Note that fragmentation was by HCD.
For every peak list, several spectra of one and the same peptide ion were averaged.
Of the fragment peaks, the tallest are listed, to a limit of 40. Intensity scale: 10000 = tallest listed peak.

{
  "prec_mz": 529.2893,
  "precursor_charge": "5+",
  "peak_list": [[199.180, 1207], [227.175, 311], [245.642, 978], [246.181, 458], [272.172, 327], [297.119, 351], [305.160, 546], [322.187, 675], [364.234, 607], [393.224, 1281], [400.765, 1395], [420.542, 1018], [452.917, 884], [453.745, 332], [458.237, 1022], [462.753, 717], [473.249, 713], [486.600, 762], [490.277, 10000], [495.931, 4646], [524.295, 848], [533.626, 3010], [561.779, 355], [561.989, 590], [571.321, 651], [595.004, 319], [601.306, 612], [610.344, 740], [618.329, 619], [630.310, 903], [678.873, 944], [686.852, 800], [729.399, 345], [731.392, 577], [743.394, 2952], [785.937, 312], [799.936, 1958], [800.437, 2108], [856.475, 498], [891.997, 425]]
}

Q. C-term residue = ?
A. Arginine, i.e. R.

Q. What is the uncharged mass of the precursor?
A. Mass (neutral) 2641.410 Da, computed as (m/z − 1.00728) × 5.

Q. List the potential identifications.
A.
1. LIHGHTHRPAVHELIANQQPAFR (firm)

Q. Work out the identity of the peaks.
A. 199.18 -> a2, 227.18 -> b2, 245.64 -> y4++, 305.16 -> y2-NH3, 322.19 -> y2, 364.23 -> b3, 393.22 -> y3, 452.92 -> b12+++, 473.25 -> y4-NH3, 490.28 -> y4, 495.93 -> b13+++, 533.63 -> b14+++, 571.32 -> b15+++, 595.00 -> b16+++, 601.31 -> y5-NH3, 610.34 -> b11++, 618.33 -> y5, 678.87 -> b12++, 743.39 -> b13++, 799.94 -> b14++, 800.44 -> b14++ iso1, 856.48 -> b15++, 892.00 -> b16++

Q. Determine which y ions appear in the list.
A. y2, y3, y4 and y5.

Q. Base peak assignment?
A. Ion: y4. m/z: 490.277. Corresponds to the last 4 residues (PAFR), charge 1+.

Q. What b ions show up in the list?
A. b2, b3, b11, b12, b13, b14, b15 and b16.

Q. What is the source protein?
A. UDP-2,3-diacylglucosamine hydrolase (lpxH, P43341), residues 191 to 213.